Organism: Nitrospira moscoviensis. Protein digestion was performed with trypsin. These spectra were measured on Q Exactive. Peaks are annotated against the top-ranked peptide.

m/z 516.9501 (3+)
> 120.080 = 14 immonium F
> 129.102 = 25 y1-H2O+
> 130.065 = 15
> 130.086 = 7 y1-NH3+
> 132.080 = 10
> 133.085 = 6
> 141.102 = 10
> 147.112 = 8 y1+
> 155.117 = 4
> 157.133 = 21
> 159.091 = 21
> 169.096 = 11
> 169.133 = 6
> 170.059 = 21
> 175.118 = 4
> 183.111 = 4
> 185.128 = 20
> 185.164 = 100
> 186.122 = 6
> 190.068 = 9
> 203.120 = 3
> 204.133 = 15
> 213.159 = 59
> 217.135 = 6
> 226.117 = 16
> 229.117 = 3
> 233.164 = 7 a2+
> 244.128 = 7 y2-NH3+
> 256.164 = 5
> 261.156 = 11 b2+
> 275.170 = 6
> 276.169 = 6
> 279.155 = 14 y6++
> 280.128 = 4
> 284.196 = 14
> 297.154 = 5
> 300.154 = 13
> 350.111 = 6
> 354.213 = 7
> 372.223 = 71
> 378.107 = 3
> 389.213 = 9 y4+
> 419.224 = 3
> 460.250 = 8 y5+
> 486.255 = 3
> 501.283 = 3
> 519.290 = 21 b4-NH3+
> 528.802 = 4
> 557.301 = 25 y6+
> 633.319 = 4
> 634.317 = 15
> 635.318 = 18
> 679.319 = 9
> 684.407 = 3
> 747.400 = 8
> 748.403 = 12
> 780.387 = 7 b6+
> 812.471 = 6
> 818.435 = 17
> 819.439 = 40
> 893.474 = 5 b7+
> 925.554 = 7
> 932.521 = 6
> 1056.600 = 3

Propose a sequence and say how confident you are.
LFFKEDIVPAGANK, near certain
Likely also present: VLAIDFPAGK (2+), giving 204.133 (y2+), 213.159 (b2+), 275.170 (y3+), 284.196 (b3+), 372.223 (y4+), 634.317 (y6+), 747.400 (y7+), 818.435 (y8+)